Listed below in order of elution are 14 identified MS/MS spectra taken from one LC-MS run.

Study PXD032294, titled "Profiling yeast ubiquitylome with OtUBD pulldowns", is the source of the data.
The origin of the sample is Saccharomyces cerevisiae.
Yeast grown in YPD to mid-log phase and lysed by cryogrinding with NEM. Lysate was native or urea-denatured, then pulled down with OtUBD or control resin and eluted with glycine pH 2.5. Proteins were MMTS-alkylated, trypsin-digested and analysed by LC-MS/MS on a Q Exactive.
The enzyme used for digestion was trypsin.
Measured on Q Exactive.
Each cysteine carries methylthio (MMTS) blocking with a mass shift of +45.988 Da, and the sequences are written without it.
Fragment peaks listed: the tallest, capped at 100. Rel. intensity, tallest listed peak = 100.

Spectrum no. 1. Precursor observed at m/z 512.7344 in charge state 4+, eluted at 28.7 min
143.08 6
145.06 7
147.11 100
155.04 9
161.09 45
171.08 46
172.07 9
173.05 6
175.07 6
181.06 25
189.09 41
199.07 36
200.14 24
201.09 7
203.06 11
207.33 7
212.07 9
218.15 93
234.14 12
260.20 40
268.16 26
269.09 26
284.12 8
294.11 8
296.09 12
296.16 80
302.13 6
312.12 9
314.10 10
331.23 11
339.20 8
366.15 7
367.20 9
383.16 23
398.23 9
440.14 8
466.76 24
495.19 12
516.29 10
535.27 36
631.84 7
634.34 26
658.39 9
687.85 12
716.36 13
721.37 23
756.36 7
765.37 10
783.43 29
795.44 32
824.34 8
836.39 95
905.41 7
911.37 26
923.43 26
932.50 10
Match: ESDGNNGNDNVHHNNAVIK, probability 90%
Mods: none
Elemental formula: C81H126N30O33
Error: -0.9 ppm
Neutral mass: 2046.908 Da
Explained peaks: 147.11 y1, 189.09 a2, 260.20 y2, 199.07 b2-18, 795.44 y7, 466.76 y8^2, 716.36 y13^2, 687.85 y12^2, 314.10 b3-18, 932.50 y8, 516.29 y9^2, 658.39 y6, 398.23 y7^2

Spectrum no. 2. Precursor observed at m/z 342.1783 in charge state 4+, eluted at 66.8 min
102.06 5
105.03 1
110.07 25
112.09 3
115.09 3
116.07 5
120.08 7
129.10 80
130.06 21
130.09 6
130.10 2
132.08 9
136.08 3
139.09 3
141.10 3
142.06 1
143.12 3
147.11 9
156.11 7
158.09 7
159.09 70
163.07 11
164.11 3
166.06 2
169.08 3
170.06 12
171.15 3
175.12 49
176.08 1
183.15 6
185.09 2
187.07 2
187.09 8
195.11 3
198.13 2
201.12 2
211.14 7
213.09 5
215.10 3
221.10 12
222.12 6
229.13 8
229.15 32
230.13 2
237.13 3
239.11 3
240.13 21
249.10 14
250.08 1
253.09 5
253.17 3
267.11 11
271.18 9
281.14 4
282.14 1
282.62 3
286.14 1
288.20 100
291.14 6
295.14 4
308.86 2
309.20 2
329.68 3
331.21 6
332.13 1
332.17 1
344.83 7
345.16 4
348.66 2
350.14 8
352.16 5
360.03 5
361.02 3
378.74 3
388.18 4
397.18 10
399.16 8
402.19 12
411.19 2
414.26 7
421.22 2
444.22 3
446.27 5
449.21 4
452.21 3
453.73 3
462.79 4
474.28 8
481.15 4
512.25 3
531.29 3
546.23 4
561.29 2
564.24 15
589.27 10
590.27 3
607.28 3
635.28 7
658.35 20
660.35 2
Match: EKPDHVDAWLR, probability 99%
Mods: none
Elemental formula: C61H92N18O18
Error: +0.3 ppm
Neutral mass: 1364.684 Da
Explained peaks: 288.20 y2, 159.09 immonium W, 175.12 y1, 110.07 immonium H, 240.13 b2-18, 564.24 int PDHVD, 402.19 b7-18^2, 589.27 b5-18, 271.18 y2-17, 350.14 int PDH, 474.28 y3, 229.13 y3-17^2, 158.09 y1-17, 635.28 int PDHVDA, 352.16 int DHV, 213.09 int PD, 253.09 int DH, 102.06 a1, 345.16 b6-17^2, 449.21 int PDHV, 295.14 b5-18^2, 112.09 immonium R-17, 607.28 b5, 237.13 int HV, 452.21 b4-18, 215.10 int VD, 187.07 int DA, 411.19 b7^2, 185.09 int PD-28, 286.14 int VDA

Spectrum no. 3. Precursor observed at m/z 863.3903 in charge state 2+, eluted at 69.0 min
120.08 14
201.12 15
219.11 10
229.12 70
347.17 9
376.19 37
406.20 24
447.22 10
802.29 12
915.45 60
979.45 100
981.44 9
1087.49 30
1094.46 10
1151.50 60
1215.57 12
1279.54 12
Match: VEFAQGDPTM(ox)EVSGSR, probability 90%
Mods: oxidation on M10
Elemental formula: C71H112N20O28S
Error: -0.9 ppm
Neutral mass: 1724.766 Da
Explained peaks: 979.45 y9, 229.12 b2, 1151.50 y11, 915.45 y9-64, 376.19 b3, 1087.49 y11-64, 406.20 y4, 201.12 a2, 120.08 immonium F, 1279.54 y12, 219.11 int FA, 1094.46 y10, 447.22 b4, 347.17 int FAQ

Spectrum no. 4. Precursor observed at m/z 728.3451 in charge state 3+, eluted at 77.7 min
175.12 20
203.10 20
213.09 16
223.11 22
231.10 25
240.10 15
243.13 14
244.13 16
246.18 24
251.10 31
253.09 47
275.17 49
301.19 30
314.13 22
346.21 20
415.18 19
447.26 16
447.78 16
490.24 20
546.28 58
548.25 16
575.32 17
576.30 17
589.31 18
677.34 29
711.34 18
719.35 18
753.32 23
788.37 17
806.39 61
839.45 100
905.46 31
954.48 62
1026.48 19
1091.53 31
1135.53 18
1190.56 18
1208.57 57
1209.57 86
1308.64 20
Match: GNTETTIETTTEVETETAKQ, probability 90%
Mods: none
Elemental formula: C88H147N23O41
Error: +0.5 ppm
Neutral mass: 2182.013 Da
Explained peaks: 806.39 y7, 275.17 y2, 905.46 y8, 301.19 int TAK, 677.34 y6, 346.21 y3, 576.30 y5, 788.37 y7-18, 447.26 y4

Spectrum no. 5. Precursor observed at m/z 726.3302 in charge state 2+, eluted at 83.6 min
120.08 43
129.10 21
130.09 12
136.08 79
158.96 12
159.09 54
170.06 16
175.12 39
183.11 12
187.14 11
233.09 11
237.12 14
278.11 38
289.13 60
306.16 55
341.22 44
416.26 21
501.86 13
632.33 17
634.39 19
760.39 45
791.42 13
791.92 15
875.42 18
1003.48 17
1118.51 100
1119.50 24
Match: WFDQDQSELQR, probability 99%
Mods: none
Elemental formula: C63H90N18O22
Error: -1.3 ppm
Neutral mass: 1450.646 Da
Explained peaks: 1118.51 y9, 306.16 a2, 159.09 immonium W, 760.39 y6, 120.08 immonium F, 175.12 y1, 416.26 y3, 875.42 y7, 1003.48 y8, 632.33 y5

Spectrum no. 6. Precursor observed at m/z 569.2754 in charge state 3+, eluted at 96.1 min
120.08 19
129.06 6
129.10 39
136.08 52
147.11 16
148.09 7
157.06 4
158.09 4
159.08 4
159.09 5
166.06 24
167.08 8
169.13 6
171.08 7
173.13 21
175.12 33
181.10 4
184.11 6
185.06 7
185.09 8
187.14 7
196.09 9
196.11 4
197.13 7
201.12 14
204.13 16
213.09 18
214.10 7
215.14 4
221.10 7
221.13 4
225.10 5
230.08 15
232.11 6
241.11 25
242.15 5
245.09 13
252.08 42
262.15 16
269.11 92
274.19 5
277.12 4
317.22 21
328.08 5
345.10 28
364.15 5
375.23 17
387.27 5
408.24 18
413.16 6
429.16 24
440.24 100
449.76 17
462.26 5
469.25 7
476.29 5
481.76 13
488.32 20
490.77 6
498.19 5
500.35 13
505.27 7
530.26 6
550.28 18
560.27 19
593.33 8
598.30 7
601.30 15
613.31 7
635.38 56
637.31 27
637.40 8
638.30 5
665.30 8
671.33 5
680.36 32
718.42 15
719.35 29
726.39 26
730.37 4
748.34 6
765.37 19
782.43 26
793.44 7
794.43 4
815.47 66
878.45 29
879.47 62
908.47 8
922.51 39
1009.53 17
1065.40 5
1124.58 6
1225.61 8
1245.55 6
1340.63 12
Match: MHPDTDSPVKEFFR, probability 90%
Mods: none
Elemental formula: C76H112N20O23S
Error: +6.7 ppm
Neutral mass: 1704.804 Da
Explained peaks: 269.11 b2, 922.51 y7, 175.12 y1, 719.35 y12^2, 726.39 y5, 241.11 a2, 429.16 int PDTD, 120.08 immonium F, 1009.53 y8, 1340.63 y11, 1225.61 y10, 469.25 y3, 505.27 y8^2, 598.30 y4, 613.31 y10^2, 1124.58 y9, 158.09 y1-17

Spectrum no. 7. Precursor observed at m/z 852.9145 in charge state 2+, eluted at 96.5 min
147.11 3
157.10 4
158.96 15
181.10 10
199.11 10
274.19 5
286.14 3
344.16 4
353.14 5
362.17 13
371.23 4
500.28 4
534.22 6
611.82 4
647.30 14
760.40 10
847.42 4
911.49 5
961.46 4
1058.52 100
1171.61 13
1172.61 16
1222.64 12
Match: GDPTYLPNSPYPEVR, probability 99%
Mods: none
Elemental formula: C77H113N19O25
Error: -0.6 ppm
Neutral mass: 1703.814 Da
Explained peaks: 1058.52 y9, 1172.61 y10 iso1, 647.30 b6, 1171.61 y10, 362.17 int PTY, 199.11 int PT, 760.40 y6, 181.10 int PT-18, 534.22 b5, 353.14 b4-18, 274.19 y2, 847.42 y7, 344.16 int PTY-18, 500.28 y4, 961.46 y8

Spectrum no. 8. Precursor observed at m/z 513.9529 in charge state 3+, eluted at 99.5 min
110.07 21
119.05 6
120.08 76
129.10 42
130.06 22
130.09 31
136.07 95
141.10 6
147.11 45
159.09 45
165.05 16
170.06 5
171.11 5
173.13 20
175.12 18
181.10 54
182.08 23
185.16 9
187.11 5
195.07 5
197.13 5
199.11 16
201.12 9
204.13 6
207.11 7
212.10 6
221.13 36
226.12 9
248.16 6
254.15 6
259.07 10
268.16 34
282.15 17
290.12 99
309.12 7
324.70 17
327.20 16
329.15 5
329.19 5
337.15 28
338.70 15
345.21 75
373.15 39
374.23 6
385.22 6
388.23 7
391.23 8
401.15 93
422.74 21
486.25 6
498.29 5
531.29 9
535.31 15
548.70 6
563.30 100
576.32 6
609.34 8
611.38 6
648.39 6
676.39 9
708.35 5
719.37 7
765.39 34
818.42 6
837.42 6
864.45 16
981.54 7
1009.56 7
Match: ATRPHLVSFWPTK, probability 99%
Mods: none
Elemental formula: C73H110N20O17
Error: +0.7 ppm
Neutral mass: 1538.837 Da
Explained peaks: 563.30 b5, 120.08 immonium F, 345.21 y3, 159.09 immonium W, 147.11 y1, 129.10 y1-18, 765.39 y6, 130.09 y1-17, 422.74 b8-18^2, 110.07 immonium H, 282.15 b5^2, 864.45 y7, 327.20 y3-18, 535.31 a5, 338.70 b6^2, 531.29 y4, 676.39 b6, 388.23 b7^2, 1009.56 b9, 648.39 a6, 248.16 y2, 329.19 b3

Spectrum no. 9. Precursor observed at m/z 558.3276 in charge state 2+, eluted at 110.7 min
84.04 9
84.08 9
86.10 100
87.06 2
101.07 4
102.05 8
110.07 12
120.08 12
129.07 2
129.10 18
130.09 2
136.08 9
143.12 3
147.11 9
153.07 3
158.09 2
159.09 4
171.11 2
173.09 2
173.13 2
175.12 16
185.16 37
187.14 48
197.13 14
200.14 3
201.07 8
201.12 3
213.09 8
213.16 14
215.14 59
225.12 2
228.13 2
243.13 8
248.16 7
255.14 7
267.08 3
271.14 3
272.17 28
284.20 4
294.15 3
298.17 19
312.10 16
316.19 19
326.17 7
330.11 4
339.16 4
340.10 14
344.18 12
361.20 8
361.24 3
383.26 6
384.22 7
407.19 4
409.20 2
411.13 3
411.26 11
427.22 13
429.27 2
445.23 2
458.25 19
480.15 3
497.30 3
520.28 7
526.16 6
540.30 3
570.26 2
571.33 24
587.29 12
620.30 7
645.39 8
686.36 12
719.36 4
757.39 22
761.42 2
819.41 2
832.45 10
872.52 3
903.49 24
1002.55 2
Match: LVAAQLLMEK, probability 99%
Mods: none
Elemental formula: C50H90N12O14S
Error: -1.2 ppm
Neutral mass: 1114.641 Da
Explained peaks: 86.10 immonium L/I, 185.16 a2, 903.49 y8, 129.10 y1-18, 213.16 b2, 832.45 y7, 84.08 immonium K-17, 147.11 y1, 84.04 immonium E-18, 102.05 immonium E, 520.28 y4, 384.22 int AAQL, 101.07 immonium Q, 284.20 b3, 407.19 y3, 271.14 int AAQ, 761.42 y6, 1002.55 y9, 130.09 y1-17

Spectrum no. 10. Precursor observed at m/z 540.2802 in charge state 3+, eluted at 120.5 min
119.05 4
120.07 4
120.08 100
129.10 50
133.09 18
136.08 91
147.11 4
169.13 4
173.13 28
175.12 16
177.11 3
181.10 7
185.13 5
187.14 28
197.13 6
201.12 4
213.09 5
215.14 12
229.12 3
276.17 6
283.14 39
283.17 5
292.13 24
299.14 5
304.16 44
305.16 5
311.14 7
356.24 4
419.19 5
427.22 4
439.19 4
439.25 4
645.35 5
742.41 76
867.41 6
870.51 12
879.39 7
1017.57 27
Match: FYYQFKPLIDER, probability 99%
Mods: none
Elemental formula: C79H111N17O20
Error: -0.2 ppm
Neutral mass: 1617.819 Da
Explained peaks: 120.08 immonium F, 136.08 immonium Y, 742.41 y6, 304.16 y2, 283.14 a2, 1017.57 y8, 292.13 int YQ, 175.12 y1, 870.51 y7, 311.14 b2, 276.17 int FK, 645.35 y5, 419.19 y3, 439.25 int PLID, 201.12 int ID-28, 439.19 int YQF, 229.12 int ID

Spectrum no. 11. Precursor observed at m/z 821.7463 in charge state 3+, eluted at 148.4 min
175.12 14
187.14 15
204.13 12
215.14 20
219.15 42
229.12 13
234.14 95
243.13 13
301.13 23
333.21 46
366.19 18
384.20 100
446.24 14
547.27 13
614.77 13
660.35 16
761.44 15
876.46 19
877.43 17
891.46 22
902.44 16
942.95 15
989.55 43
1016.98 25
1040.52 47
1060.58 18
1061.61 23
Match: FVHYLNETFDHAIDSIEVVSK, probability 90%
Mods: none
Elemental formula: C113H167N27O35
Error: +2.1 ppm
Neutral mass: 2462.217 Da
Explained peaks: 384.20 b3, 234.14 y2, 1040.52 y18^2, 333.21 y3, 989.55 y9, 219.15 a2, 301.13 int HY, 215.14 int IE-28, 876.46 y8, 1060.58 y10, 366.19 b3-18, 902.44 y16^2, 660.35 b5, 761.44 y7, 942.95 b16-18^2, 243.13 int IE, 547.27 b4, 229.12 int ID

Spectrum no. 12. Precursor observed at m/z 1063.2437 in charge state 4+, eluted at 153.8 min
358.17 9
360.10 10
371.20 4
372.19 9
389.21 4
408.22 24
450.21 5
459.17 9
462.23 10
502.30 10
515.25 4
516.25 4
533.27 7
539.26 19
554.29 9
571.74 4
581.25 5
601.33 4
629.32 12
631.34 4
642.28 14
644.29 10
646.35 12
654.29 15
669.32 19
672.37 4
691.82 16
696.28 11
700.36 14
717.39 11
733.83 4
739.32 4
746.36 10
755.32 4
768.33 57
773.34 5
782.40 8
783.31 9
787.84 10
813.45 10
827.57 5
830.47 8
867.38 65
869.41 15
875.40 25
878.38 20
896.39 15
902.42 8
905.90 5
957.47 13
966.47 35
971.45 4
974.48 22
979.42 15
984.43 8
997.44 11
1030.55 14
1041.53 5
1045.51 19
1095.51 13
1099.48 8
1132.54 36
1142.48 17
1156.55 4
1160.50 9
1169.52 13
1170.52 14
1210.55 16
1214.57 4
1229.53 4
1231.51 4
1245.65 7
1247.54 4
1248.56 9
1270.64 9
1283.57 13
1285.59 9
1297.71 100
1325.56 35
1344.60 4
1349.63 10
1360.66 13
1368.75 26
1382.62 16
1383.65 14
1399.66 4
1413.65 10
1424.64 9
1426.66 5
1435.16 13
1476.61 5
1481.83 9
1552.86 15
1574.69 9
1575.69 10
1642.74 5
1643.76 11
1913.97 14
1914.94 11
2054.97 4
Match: ISESTHNTNNANVTSADALIKEQEEEVDDEVVNDMFGGK, probability 90%
Mods: none
Elemental formula: C175H277N49O72S
Error: +5.1 ppm
Neutral mass: 4248.946 Da
Explained peaks: 768.33 y7, 1325.56 y12, 966.47 y9, 408.22 y4, 539.26 y5, 1382.62 b13, 691.82 b13^2, 1210.55 y11, 654.29 y6, 642.28 b12^2, 1169.52 b11, 1283.57 b12, 1095.51 y10, 1413.65 b26^2, 360.10 int DDE, 1424.64 y13, 459.17 int EVDD, 984.43 b9, 1642.74 b30^2, 905.90 b18-17^2, 733.83 b14-17^2

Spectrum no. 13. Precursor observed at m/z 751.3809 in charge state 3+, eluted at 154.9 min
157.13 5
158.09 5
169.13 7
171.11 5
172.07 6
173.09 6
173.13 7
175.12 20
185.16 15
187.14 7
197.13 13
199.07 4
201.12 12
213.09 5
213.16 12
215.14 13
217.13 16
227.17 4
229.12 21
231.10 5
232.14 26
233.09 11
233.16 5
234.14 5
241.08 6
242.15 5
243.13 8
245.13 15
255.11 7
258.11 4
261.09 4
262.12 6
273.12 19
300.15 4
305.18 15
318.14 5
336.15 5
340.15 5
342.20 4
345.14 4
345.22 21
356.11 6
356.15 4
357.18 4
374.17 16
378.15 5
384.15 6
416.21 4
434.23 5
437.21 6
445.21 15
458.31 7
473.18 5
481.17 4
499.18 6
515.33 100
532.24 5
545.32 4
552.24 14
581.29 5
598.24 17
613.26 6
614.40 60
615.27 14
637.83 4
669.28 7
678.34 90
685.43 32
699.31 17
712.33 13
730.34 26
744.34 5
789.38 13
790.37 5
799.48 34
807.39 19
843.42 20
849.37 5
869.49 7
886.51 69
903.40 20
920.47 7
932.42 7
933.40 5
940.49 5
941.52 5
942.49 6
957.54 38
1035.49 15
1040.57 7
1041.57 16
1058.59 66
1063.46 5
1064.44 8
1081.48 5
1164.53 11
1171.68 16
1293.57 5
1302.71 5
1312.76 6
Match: GNTENVAYTMITASNAVGILGR, probability 99%
Mods: none
Elemental formula: C95H158N28O33S
Error: -2.6 ppm
Neutral mass: 2251.121 Da
Explained peaks: 515.33 y5, 886.51 y9, 1058.59 y11, 614.40 y6, 957.54 y10, 799.48 y8, 685.43 y7, 232.14 y2, 345.22 y3, 175.12 y1, 273.12 b3, 598.24 b6-17, 1041.57 y11-17, 1171.68 y12, 615.27 b6, 215.14 int IT, 197.13 int IT-18, 233.09 int TM, 1064.44 b10-17, 869.49 y9-17, 187.14 int IT-28, 255.11 b3-18, 669.28 b7-17, 458.31 y4, 1040.57 y11-18, 932.42 b9-18, 499.18 b5-17, 172.07 b2, 384.15 b4-18, 173.09 int TA, 336.15 int AYT, 1302.71 y13, 213.09 int TE-18, 158.09 y1-17, 318.14 int AYT-18, 231.10 int TE, 849.37 b8, 171.11 int VA, 345.14 int NTE, 227.17 int IL

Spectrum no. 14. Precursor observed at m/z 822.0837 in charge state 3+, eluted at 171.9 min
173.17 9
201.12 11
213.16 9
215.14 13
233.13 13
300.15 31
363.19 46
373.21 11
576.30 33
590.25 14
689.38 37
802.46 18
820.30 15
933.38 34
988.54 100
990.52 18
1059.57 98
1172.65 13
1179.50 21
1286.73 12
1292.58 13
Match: IDM(ox)GDGTNLVM(ox)ILAGELLNVSEK, probability 90%
Mods: oxidation on M3 and oxidation on M11
Elemental formula: C104H178N26O38S2
Error: +2.3 ppm
Neutral mass: 2463.229 Da
Explained peaks: 988.54 y9, 1059.57 y10, 363.19 y3, 689.38 y6, 933.38 b9, 576.30 y5, 300.15 int GEL, 1179.50 b11, 802.46 y7, 820.30 b8, 1172.65 y11, 1292.58 b12, 201.12 a2, 213.16 int LV